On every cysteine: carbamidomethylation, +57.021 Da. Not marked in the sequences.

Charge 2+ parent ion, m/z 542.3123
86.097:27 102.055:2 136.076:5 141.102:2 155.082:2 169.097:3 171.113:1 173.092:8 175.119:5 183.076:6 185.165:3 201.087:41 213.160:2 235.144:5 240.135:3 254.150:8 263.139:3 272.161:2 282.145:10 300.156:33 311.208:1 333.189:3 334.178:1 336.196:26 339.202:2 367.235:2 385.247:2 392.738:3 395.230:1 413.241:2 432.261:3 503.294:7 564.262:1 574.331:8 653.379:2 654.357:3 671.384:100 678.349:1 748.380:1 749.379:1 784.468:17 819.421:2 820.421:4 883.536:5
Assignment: EAVLPAAVSAR (firm)
Modifications: none
Molecular formula: C47H82N14O15
Calculated mass: 1082.6084 Da
Backbone bonds with an ion: 8 of 10
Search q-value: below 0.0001
From protein: Transketolase (tkt, A0A6L9JJE9)
Position in protein: 598-608
Taxon: Photorhabdus laumondii
Neutral mass: 1082.610 Da
Annotation: 86.097 imm. L/I, 102.055 a1, 141.102 PA-28 internal, 169.097 PA internal, 171.113 AV internal, 173.092 a2, 175.119 y1, 183.076 b2-18, 185.165 VL-28 internal, 201.087 b2, 213.160 VL internal, 240.135 PAA internal, 272.161 a3, 282.145 b3-18, 300.156 b3, 333.189 y3, 336.196 y7^2, 339.202 PAAV internal, 385.247 a4, 392.738 y8^2, 395.230 b4-18, 413.241 b4, 432.261 y4, 503.294 y5, 574.331 y6, 653.379 y7-18, 654.357 y7-17, 671.384 y7, 784.468 y8, 883.536 y9

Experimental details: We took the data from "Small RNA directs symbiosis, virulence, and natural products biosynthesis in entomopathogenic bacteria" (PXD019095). This sample is of Photorhabdus laumondii origin. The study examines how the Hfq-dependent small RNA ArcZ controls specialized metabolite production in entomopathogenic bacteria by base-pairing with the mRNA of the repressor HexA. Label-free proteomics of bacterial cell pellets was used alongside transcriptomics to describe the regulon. Cell pellets lysed in deoxycholate buffer, reduced with TCEP, alkylated with chloroacetamide, trypsin digested, desalted on C18 spin columns; nanoLC C18 30 min gradient on Q Exactive Plus, label-free quantification. The peptides come from proteins digested with trypsin.